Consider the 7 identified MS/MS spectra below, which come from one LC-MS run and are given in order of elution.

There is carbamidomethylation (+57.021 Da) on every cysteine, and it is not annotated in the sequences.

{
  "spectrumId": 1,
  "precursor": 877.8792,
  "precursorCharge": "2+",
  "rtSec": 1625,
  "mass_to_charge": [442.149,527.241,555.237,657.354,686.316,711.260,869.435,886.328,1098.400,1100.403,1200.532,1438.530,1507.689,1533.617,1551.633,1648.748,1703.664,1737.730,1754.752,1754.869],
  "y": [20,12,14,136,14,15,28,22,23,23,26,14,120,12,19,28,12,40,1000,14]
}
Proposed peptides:
1. SCHGIGNCPDPENLGK | probable
Molecular formula: C70H111N23O26S2
Bond coverage: 7 of 15
From protein: LOW QUALITY PROTEIN: A disintegrin and metalloproteinase with thrombospondin motifs adt-1-like (LOC113076415, A0A6P6N9D3)
Fragment assignments:
* 442.149 = b4
* 527.241 = a5
* 555.237 = b5
* 657.354 = y6
* 711.260 = b13-NH3++
* 869.435 = y8
* 886.328 = b8
* 1098.400 = b10
* 1200.532 = y11
* 1438.530 = b13
* 1507.689 = y14
* 1533.617 = b14-H2O
* 1551.633 = b14
* 1754.752 = p

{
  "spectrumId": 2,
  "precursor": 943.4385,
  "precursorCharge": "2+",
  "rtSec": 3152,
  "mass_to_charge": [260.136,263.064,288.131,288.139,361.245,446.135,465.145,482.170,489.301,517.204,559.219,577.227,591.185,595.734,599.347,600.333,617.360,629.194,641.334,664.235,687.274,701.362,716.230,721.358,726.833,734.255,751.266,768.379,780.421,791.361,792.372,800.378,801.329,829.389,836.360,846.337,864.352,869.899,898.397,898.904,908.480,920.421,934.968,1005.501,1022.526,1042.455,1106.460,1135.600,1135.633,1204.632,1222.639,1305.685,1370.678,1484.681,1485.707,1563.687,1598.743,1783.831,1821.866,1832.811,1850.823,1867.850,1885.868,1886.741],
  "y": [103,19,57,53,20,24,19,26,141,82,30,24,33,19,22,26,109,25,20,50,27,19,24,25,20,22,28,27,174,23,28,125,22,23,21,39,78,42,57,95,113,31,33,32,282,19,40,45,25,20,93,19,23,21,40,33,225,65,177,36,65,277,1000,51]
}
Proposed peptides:
1. TWNDM[Oxidation]SINQYQQTLK | secure
Molecular formula: C81H124N22O28S
Bond coverage: 11 of 14
Fragment assignments:
* 260.136 = a2
* 288.131 = b2
* 361.245 = y3
* 489.301 = y4
* 517.204 = b4
* 599.347 = y5-H2O
* 600.333 = y5-NH3
* 617.360 = y5
* 664.235 = b5
* 687.274 = b6-CH4SO
* 734.255 = b6-NH3
* 751.266 = b6
* 780.421 = y6
* 791.361 = y13-NH3++
* 836.360 = a7
* 846.337 = b7-H2O
* 864.352 = b7
* 908.480 = y7
* 1005.501 = y8-NH3
* 1022.526 = y8
* 1042.455 = b9-CH4SO
* 1106.460 = b9
* 1135.600 = y9
* 1204.632 = y10-H2O
* 1222.639 = y10
* 1484.681 = y12
* 1598.743 = y13
* 1885.868 = p

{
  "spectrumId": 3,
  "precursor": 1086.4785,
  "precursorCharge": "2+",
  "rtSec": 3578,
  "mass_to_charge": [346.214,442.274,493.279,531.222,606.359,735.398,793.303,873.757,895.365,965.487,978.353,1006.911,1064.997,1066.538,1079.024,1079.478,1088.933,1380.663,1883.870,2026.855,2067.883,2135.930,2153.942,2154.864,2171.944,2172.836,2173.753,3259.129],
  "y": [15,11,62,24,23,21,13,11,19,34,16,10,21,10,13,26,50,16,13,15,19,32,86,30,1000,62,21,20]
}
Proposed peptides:
1. ECLQTCGEQTTEEIFQAK | probable
Molecular formula: C89H142N24O35S2
Bond coverage: 9 of 17
From protein: Collagen alpha-6(VI) chain isoform X1 (col6a4a, A0A6P6R225)
Fragment assignments:
* 346.214 = y3
* 493.279 = y4
* 531.222 = b4
* 606.359 = y5
* 735.398 = y6
* 965.487 = y8
* 978.353 = b8
* 1066.538 = y9
* 1380.663 = y12
* 2171.944 = p

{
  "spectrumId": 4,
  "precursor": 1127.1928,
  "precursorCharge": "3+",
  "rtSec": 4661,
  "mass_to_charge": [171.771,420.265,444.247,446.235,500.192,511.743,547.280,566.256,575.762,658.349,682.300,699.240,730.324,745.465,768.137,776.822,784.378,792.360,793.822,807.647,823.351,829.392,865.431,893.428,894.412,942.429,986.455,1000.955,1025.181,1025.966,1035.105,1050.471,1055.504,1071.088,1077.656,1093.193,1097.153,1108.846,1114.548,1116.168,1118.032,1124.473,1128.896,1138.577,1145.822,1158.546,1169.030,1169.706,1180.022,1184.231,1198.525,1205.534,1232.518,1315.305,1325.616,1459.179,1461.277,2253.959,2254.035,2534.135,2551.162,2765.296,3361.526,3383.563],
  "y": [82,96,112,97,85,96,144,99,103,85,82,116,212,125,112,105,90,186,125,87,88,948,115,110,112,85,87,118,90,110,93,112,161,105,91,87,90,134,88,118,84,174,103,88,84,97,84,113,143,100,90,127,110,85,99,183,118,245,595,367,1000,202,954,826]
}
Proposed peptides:
1. VTGEVEDVPSQEVQEQDTFLQQTMNTDVGR | probable
Molecular formula: C140H223N39O56S
Bond coverage: 8 of 29
Fragment assignments:
* 446.235 = y4
* 547.280 = y5
* 566.256 = y10-H2O++
* 730.324 = b7
* 792.360 = y7
* 829.392 = b8
* 893.428 = y8
* 1055.504 = y18++
* 1325.616 = y23++
* 2534.135 = y22-NH3
* 2551.162 = y22
* 2765.296 = y24

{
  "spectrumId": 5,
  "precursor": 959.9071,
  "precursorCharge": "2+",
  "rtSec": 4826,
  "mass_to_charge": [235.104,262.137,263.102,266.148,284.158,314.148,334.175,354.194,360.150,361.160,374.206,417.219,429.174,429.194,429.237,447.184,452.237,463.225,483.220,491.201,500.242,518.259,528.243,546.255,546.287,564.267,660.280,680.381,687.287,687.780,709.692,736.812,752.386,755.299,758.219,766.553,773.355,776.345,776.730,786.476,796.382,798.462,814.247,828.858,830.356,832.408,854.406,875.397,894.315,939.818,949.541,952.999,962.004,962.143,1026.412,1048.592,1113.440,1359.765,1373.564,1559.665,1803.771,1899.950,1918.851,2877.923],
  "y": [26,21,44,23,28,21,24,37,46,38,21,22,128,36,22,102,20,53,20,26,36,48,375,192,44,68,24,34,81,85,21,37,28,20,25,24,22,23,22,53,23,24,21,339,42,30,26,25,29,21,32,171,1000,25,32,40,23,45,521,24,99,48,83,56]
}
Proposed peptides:
1. DFPSVPYSSWDFNDDK | secure
Molecular formula: C88H115N19O30
Bond coverage: 9 of 15
Fragment assignments:
* 235.104 = a2
* 262.137 = y2
* 263.102 = b2
* 266.148 = PSV-H2O internal
* 284.158 = PSV internal
* 360.150 = b3
* 429.174 = b4-H2O
* 447.184 = b4
* 491.201 = y4
* 518.259 = a5
* 528.243 = b5-H2O
* 546.255 = b5
* 687.287 = y11++
* 736.812 = y12++
* 828.858 = y14++
* 875.397 = b8-H2O
* 1026.412 = y8
* 1113.440 = y9
* 1373.564 = y11
* 1559.665 = y13
* 1803.771 = y15

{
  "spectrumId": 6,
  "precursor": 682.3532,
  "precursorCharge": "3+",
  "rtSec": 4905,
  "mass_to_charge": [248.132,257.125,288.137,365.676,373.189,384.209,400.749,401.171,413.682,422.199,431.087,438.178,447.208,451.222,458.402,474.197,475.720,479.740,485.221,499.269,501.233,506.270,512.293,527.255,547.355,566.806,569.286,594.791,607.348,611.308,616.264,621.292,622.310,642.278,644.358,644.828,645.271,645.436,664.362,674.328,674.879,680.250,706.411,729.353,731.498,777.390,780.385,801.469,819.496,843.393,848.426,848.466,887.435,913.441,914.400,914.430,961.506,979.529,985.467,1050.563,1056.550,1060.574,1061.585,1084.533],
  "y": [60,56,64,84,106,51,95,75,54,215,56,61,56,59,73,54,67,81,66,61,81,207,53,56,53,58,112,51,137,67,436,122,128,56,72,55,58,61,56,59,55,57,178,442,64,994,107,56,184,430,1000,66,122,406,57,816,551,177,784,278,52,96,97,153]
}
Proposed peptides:
1. DRGATDINAAVLAGVDMISR | secure
Molecular formula: C84H145N27O30S
Bond coverage: 11 of 19
Fragment assignments:
* 257.125 = NAA internal
* 413.682 = b8-NH3++
* 422.199 = b8++
* 501.233 = b5
* 506.270 = y4
* 616.264 = b6
* 621.292 = y5
* 729.353 = b7
* 777.390 = y7
* 843.393 = b8
* 848.426 = y8
* 914.430 = b9
* 961.506 = y9
* 985.467 = b10
* 1060.574 = y10
* 1061.585 = y10 13C
* 1084.533 = b11

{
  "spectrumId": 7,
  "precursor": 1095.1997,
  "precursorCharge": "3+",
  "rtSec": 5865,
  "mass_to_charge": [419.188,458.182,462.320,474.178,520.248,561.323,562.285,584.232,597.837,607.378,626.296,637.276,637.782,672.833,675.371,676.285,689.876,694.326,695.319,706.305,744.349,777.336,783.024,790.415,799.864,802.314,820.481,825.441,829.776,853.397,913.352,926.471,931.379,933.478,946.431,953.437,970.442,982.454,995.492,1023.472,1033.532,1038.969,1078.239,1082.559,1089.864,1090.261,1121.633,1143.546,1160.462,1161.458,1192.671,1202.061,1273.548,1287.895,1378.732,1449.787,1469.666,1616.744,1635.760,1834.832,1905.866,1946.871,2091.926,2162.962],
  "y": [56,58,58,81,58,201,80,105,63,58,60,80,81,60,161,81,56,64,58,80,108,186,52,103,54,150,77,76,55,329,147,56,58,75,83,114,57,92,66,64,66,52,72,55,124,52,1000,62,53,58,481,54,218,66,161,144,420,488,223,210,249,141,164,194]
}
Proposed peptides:
1. QDTEQAEQTEIITFAEAGEAPGFVNFLISK | probable
Molecular formula: C146H223N35O51
Bond coverage: 10 of 29
From protein: Inhibin beta A chain-like (LOC113066050, A0A6P6MA72)
Fragment assignments:
* 419.188 = FAEA internal
* 474.178 = b4
* 561.323 = y10++
* 584.232 = b5-H2O
* 607.378 = y5
* 689.876 = y13++
* 802.314 = b7
* 820.481 = y7
* 913.352 = b8-NH3
* 1121.633 = y10
* 1160.462 = b10
* 1161.458 = b10 13C
* 1192.671 = y11
* 1273.548 = b11
* 1378.732 = y13
* 1449.787 = y14
* 1469.666 = b13-H2O
* 1616.744 = b14-H2O
* 1834.832 = b16
* 1905.866 = b17
* 2091.926 = b19
* 2162.962 = b20

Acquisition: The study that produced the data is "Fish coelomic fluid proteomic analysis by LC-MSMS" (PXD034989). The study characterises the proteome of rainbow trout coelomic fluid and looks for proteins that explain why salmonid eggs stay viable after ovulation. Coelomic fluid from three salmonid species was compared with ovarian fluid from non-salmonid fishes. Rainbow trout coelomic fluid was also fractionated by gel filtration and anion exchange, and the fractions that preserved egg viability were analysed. Cleaved with trypsin. The data come from timsTOF Pro.